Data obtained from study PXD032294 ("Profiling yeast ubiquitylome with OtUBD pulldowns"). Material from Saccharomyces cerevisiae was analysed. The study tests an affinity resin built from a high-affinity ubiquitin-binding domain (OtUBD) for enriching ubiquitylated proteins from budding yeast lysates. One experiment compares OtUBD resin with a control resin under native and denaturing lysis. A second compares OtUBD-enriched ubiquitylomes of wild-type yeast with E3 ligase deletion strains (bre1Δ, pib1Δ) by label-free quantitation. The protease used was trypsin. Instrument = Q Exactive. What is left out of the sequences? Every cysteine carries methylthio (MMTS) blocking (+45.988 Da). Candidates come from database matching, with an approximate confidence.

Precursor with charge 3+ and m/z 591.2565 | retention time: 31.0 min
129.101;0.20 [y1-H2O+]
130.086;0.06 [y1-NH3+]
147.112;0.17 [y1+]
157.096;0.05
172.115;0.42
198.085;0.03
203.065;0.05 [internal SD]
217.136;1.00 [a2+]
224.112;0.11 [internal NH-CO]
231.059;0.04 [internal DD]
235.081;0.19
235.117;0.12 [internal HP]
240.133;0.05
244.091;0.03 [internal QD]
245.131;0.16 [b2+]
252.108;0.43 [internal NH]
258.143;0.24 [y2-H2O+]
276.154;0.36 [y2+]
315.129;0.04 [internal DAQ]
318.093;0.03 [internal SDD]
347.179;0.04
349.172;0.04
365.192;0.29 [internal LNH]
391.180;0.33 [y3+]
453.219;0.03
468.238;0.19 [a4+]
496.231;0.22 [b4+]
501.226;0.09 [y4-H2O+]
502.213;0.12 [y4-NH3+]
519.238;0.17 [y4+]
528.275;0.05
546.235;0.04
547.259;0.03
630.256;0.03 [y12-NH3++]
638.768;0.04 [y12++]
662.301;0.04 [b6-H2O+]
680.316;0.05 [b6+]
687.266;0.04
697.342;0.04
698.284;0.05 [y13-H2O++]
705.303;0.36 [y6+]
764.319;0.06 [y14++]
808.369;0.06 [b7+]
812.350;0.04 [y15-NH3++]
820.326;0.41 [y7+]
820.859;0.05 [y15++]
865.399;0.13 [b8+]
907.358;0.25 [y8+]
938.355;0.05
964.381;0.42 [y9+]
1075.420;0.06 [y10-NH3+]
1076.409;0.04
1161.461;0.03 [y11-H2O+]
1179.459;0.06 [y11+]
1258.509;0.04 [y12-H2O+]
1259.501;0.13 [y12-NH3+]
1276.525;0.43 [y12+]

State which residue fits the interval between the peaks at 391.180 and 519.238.
Measured gap 128.058 versus residue mass 128.059: a match to glutamine (Q).

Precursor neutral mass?
Applying (m/z − 1.00728) × 3 yields 1770.748 Da.

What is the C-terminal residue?
That is lysine (K).

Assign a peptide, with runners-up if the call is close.
MLNHPSQGSDDAQDEK
Estimated probability: 0.99

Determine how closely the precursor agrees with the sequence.
The m/z calculates to 591.2566, so the error is -0.1 ppm.

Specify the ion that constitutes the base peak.
Peak m/z 217.136 -> a2+: the first 2 residues (ML), charge 1+, minus CO.

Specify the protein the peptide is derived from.
Peptide transporter PTR2 (PTR2, P32901), residues 1 to 16.